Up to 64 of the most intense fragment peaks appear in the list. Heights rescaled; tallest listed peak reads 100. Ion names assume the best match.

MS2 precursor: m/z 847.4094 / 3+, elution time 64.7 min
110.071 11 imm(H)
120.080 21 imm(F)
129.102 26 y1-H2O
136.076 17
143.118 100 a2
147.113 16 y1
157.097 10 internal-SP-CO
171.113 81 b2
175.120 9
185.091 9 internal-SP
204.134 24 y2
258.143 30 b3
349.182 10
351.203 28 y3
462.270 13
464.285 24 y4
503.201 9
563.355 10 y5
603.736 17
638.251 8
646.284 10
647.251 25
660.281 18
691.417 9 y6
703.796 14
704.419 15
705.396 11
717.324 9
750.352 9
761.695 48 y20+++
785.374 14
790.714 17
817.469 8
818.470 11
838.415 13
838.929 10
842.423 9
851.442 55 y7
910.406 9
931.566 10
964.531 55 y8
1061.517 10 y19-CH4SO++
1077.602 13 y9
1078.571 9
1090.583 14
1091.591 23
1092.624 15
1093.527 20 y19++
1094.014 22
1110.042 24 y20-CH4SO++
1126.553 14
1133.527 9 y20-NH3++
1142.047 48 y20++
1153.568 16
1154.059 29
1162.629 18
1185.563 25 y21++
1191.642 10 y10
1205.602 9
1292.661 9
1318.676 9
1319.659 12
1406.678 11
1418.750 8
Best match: AVSPGAM(+15.99)FHNM(+15.99)SSNIIC(+57.02)QVLFGK
Confidence in the match: near certain
Could also be: none in contention
Chemical formula: C110H174N30O33S3; Intensity explained: 58%; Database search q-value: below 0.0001; Measured neutral mass: 2539.206 Da; Residues the ladder does not order: A1-V2, G5-S13

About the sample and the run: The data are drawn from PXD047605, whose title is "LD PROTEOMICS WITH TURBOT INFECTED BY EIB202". The sample derives from Scophthalmus maximus. The sample: material: liver lipid droplets; time: 48 hours post-injection; treatment: PBS injection (control). enzyme=trypsin. Mass spectrometer: Q Exactive HF. Fragmentation method: HCD.